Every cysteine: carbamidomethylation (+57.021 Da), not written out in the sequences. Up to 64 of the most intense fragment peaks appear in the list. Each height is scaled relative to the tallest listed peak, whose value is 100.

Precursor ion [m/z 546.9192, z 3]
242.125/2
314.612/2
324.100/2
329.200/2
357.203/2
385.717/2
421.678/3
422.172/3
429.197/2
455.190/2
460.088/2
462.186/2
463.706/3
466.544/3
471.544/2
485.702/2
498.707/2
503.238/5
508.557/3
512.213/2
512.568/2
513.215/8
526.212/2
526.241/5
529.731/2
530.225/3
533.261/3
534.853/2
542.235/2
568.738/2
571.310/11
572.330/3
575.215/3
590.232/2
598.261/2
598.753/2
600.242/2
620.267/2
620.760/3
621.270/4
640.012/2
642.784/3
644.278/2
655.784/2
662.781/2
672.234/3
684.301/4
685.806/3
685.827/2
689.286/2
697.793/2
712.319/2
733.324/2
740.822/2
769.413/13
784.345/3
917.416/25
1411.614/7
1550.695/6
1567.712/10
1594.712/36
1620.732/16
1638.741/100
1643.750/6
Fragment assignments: no ion series assigned
Peptide call: no reliable match
Neutral mass: 1637.736 Da

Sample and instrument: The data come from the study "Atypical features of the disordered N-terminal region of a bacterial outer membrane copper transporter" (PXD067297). Origin (species): Caulobacter vibrioides NA1000. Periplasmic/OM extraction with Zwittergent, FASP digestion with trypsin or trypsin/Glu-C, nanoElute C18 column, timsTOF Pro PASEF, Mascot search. Experimental condition: strain: NA1000; medium: PYE. The digesting enzyme was trypsin. Source instrument: timsTOF Pro.